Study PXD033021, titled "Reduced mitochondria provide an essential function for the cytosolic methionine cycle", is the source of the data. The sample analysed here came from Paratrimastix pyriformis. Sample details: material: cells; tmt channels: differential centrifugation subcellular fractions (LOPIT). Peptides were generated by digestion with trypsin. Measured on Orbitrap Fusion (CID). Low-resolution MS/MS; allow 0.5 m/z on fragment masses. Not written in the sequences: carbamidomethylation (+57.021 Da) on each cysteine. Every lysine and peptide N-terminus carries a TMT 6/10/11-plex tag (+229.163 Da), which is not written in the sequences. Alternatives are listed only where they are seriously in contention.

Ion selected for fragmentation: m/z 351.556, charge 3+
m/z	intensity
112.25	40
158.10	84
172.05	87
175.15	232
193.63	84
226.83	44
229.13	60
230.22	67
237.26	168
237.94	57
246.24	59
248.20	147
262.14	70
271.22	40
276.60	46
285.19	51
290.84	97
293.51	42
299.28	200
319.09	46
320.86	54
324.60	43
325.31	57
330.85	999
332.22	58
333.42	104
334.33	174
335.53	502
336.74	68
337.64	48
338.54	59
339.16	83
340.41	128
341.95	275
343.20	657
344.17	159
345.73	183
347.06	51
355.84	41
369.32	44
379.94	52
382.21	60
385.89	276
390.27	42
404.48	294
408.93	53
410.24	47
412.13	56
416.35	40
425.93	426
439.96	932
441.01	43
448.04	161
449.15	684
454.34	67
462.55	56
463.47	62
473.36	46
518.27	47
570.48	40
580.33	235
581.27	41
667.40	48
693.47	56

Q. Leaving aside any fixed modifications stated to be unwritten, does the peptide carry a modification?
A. Negative.

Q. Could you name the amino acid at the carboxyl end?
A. Arginine, R.

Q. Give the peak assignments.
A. b6++ 439.96, b1++ or y3++ 193.63, b4++ or y6++ 334.33, y3 or b1 385.89

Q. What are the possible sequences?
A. RPLAPNR (good, 90%)

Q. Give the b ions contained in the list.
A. b6.

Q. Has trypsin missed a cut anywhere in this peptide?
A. None.

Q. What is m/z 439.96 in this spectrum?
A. The ion b6++ accounts for m/z 439.96: the first 6 residues (RPLAPN), charge 2+.

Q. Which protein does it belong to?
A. Calcium/calmodulin-dependent protein kinase kinase (PAPYR_1376, A0ABQ8USS3), residues 1839 to 1845.